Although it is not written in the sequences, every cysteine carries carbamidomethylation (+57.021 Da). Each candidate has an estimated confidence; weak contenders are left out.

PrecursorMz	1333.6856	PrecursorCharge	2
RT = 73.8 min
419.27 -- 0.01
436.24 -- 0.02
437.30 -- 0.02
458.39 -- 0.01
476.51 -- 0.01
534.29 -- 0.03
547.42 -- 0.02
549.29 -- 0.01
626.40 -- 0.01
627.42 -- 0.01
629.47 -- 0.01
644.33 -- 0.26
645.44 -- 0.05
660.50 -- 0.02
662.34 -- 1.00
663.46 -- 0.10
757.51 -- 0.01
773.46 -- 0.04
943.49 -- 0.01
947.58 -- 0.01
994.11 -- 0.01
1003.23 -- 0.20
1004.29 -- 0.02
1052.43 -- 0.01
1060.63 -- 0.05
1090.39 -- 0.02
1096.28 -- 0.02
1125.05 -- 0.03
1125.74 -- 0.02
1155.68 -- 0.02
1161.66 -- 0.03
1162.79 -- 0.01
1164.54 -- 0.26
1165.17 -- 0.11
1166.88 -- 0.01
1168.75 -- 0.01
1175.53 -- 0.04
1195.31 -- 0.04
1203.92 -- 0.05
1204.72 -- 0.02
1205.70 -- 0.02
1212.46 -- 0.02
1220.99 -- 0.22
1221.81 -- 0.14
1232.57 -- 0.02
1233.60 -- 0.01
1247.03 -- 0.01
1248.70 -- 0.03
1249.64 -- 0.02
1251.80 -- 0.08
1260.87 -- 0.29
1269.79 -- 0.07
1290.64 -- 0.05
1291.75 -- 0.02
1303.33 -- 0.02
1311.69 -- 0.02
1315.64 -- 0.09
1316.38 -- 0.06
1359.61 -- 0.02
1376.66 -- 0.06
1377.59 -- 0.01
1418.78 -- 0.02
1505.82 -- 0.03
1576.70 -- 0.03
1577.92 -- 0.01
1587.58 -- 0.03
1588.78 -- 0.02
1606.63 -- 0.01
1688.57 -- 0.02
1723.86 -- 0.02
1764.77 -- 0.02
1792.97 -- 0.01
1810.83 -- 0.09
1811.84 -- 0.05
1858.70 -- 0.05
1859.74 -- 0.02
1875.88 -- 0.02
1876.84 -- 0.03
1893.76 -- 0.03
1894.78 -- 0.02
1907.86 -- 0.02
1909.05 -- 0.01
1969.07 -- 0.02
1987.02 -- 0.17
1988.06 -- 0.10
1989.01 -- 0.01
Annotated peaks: 660.50 (y6); 773.46 (y7 +I); 1248.70 (y12); 1376.66 (y13 +Q); 1576.70 (y15 +AE); 1810.83 (y17 +SF); 1907.86 (y18 +P); 1003.23 (y19++ +P); 1096.28 (y21++ +AD); 1164.54 (y22++ +H); 1220.99 (y23++ +I); 1269.79 (y24++ +P); 662.34 (b6); 1290.64 (b12); 1418.78 (b13 +Q); 1893.76 (b18); 1125.05 (b21++ +ILE); 1175.53 (b22++ +T); 1987.02 (y19-H2O); 644.33 (b6-H2O); 1876.84 (b18-NH3); 1260.87 (b24++ or y24-H2O++); 663.46 (b6 M+1); 1249.64 (y12 M+1); 1291.75 (b12 M+1); 1377.59 (y13 M+1); 1811.84 (y17 M+1); 1894.78 (b18 M+1); 1909.05 (y18 M+1); 1988.06 (y19-H2O M+1)
Best candidate: KPIHADPPSFAEQSTSAEILETGIK
Probability: 99%
Alternatives: none in contention
Modified residues: none
Monoisotopic mass: 2665.3599 Da
Precursor mass error: -1.2 ppm
Intensity explained: 69%
Cleavages seen: 14 of 24
Species: Saccharomyces cerevisiae
Precursor neutral mass: 2665.357 Da

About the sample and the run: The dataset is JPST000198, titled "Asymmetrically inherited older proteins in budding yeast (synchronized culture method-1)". The biological source of the sample is Saccharomyces cerevisiae. Sample conditions: material: daughter cells; treatment: alpha-factor synchronization; time: one cell cycle after G1 release; fraction: fraction 6. Peptides were generated by digestion with trypsin. MS used: LTQ Orbitrap. Fragment tolerance: 0.5 m/z.